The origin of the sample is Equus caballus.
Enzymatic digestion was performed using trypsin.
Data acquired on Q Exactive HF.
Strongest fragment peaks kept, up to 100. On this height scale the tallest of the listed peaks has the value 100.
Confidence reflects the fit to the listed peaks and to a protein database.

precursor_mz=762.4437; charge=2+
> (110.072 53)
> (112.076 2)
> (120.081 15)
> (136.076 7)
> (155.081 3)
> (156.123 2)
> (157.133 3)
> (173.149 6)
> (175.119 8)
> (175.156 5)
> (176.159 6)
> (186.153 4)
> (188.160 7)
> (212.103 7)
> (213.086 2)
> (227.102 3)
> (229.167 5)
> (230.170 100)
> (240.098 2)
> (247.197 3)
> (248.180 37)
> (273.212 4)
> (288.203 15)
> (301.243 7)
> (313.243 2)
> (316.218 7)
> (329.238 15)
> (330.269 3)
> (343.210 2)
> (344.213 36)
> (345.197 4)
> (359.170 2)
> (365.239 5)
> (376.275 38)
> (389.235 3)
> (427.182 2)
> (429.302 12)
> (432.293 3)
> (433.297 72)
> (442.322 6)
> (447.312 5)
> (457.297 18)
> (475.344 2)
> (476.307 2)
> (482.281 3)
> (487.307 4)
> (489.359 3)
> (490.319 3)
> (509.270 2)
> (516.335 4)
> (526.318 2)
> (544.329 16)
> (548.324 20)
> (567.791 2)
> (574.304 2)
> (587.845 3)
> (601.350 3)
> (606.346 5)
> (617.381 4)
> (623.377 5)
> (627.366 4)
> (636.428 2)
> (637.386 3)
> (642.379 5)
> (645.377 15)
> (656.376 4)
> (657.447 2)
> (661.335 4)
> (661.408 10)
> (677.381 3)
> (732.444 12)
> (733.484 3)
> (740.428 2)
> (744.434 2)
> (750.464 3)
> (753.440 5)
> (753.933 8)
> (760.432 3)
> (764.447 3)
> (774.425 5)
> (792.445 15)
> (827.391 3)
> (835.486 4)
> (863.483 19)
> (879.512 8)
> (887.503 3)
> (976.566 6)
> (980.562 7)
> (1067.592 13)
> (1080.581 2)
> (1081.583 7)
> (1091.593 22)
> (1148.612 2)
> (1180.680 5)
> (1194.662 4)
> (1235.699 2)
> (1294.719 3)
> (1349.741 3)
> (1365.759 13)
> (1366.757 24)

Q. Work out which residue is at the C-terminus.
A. Lysine, i.e. K.

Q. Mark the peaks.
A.
120.08	immonium F
230.17	whole tag
345.20	b1
376.28	y1
433.30	y2
490.32	y3
574.30	b3
637.39	y4
661.34	b4
750.46	y5
753.44	p-H2O^2
753.93	p-NH3^2
774.43	b5
887.50	b6
1091.59	b8
1148.61	b9

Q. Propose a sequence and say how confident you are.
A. [+229.1629]-DTQSILFGGK[+229.1629] - 95%

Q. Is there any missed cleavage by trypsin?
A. No missed sites.

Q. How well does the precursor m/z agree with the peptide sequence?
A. By calculation the m/z is 762.4453, which means an error of -2.1 ppm.